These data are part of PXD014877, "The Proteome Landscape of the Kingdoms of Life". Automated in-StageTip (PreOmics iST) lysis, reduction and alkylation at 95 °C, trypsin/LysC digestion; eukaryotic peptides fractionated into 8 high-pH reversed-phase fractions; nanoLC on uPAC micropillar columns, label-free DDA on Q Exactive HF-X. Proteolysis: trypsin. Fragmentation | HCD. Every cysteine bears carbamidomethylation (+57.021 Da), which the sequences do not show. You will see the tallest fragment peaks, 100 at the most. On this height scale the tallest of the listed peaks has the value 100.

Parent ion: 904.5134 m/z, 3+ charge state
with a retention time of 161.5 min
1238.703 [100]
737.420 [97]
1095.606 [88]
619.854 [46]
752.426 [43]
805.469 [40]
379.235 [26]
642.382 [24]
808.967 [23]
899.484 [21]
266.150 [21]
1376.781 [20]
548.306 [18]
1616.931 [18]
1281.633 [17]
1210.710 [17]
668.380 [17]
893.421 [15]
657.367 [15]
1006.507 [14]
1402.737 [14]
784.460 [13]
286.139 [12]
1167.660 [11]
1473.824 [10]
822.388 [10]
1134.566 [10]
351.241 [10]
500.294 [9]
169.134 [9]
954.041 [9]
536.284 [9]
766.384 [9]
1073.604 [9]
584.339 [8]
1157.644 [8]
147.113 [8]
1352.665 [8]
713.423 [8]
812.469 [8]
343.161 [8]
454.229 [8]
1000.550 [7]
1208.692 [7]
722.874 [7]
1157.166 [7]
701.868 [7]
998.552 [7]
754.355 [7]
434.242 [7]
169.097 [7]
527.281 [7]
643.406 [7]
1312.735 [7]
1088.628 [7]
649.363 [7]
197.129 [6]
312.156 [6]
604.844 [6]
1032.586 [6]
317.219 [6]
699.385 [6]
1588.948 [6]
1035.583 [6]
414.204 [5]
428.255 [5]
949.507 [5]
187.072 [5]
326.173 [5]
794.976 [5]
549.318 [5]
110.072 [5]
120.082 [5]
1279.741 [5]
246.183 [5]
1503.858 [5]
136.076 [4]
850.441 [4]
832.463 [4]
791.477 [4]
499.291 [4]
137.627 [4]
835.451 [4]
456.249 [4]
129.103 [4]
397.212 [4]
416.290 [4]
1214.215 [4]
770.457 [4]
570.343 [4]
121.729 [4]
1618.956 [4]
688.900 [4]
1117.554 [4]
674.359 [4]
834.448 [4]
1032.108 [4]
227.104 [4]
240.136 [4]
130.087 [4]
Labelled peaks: [(110.072, "imm(H)"), (129.103, "y1-H2O"), (130.087, "y1-NH3"), (147.113, "y1"), (169.097, "int. PA"), (169.134, "int. PV-CO"), (187.072, "b2"), (197.129, "int. PV"), (227.104, "int. PE"), (240.136, "int. PAA"), (246.183, "y2"), (266.150, "int. PPA"), (286.139, "b3"), (312.156, "int. PVD"), (317.219, "y3"), (326.173, "int. PEV"), (379.235, "int. PPAL"), (397.212, "int. APEV"), (416.290, "y4"), (434.242, "int. PPPAA"), (454.229, "int. PVDAA"), (500.294, "b9++"), (536.284, "b5"), (548.306, "y11++"), (584.339, "b11++"), (604.844, "y12++"), (619.854, "b12++"), (642.382, "y6"), (649.363, "b6"), (668.380, "b13++"), (688.900, "y14++"), (713.423, "y7"), (737.420, "y15++"), (752.426, "b15++"), (784.460, "y8"), (805.469, "b7"), (808.967, "b16++"), (899.484, "y9"), (954.041, "y20++"), (998.552, "y10"), (1035.583, "b21++"), (1088.628, "y22++"), (1095.606, "y11"), (1157.166, "y23++"), (1167.660, "b11"), (1208.692, "y12"), (1210.710, "a12"), (1238.703, "b12"), (1279.741, "y13"), (1376.781, "y14"), (1473.824, "y15"), (1503.858, "b15"), (1616.931, "b16")]
Best candidate: DAVLHLRPPPAAPPALPVDAAPEVAVK, confident
Modifications: none
Chemical formula: C125H203N33O34
Calculated mass: 2710.5170 Da
Precursor error: +0.5 ppm
Explained intensity: 73%
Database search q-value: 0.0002
Residues the ladder does not order: D1-A2, P10-A11, P22-E23
Further peaks fit a co-eluting peptide: GGLDLAFQLATTDEASAK [z=2] - b4 343.161, b5 456.249, b6 527.281, y8 822.388, y9 893.421, y10 1006.507, y11 1134.566, y12 1281.633, y13 1352.665